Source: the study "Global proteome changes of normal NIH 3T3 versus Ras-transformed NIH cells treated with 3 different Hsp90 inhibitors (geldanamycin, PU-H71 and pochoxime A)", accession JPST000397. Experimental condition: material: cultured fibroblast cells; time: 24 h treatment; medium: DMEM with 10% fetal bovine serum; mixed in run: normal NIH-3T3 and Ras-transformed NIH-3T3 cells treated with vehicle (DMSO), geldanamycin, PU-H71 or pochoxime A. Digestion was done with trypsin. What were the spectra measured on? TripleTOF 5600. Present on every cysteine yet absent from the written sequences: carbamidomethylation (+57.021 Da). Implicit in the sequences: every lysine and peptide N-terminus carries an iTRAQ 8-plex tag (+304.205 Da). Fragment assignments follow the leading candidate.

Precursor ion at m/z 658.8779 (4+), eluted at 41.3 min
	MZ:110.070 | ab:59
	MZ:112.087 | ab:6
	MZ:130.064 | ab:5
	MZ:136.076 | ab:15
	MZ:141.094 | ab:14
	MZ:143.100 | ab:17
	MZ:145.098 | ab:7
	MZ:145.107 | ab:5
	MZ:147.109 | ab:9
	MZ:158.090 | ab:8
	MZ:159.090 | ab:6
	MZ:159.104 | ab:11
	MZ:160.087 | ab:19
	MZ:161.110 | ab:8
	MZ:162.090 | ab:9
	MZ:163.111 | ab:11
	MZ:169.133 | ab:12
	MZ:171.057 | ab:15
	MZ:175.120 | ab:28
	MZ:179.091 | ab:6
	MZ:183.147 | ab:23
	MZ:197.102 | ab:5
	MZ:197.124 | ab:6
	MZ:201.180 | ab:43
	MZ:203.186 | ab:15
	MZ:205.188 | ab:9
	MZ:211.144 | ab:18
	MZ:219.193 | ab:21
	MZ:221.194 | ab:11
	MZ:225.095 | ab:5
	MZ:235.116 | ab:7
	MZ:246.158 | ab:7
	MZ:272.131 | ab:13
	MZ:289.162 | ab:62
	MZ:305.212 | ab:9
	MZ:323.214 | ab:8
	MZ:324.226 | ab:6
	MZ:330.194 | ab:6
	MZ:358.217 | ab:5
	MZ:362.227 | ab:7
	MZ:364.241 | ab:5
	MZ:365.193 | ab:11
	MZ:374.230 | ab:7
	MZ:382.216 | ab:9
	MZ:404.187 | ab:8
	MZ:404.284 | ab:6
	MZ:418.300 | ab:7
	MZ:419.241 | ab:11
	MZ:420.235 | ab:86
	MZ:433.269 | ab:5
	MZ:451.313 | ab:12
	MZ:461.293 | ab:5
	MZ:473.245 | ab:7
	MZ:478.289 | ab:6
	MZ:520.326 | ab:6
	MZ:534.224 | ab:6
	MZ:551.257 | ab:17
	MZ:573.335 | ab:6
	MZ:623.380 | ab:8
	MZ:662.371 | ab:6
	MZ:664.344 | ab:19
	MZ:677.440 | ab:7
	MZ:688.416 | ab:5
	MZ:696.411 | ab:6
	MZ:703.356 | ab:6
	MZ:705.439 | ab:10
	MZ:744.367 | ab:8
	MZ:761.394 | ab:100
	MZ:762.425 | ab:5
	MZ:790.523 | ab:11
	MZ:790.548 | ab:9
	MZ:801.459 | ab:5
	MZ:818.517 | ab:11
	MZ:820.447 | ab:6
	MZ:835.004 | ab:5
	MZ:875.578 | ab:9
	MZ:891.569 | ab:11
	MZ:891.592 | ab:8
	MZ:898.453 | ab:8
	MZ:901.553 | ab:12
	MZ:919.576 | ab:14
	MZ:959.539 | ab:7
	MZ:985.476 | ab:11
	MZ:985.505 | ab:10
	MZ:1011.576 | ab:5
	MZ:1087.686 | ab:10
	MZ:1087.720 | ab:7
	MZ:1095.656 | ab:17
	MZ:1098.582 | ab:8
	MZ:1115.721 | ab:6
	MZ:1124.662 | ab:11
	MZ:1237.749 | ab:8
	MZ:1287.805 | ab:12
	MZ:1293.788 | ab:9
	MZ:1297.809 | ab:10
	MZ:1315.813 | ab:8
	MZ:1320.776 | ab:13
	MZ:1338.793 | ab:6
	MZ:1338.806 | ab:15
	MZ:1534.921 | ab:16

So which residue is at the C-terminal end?
Arginine (R).

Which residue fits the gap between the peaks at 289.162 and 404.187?
Subtraction gives 115.025, which matches the residue mass of aspartate (D) (115.027).

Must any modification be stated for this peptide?
No, nothing to report.

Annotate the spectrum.
761.394 → y6
420.235 → b1
289.162 → y2
110.070 → immonium H
175.120 → y1
183.147 → int. PL-CO
664.344 → y5
211.144 → int. PL
551.257 → y4
1534.921 → b12
1338.806 → b10
1320.776 → b10-H2O
272.131 → y2-NH3
1124.662 → b8
985.476 → y8
305.212 → cleaved tag
898.453 → y7
1237.749 → b9
158.090 → y1-NH3
404.187 → y3
744.367 → y6-NH3
1098.582 → y9
112.087 → immonium R-NH3
324.226 → int. PLL
534.224 → y4-NH3
801.459 → b5
1011.576 → b7

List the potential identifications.
DPAGRPLLLTPVLSHPIFDNR
How sure: near certain, 99%
Close rivals: none found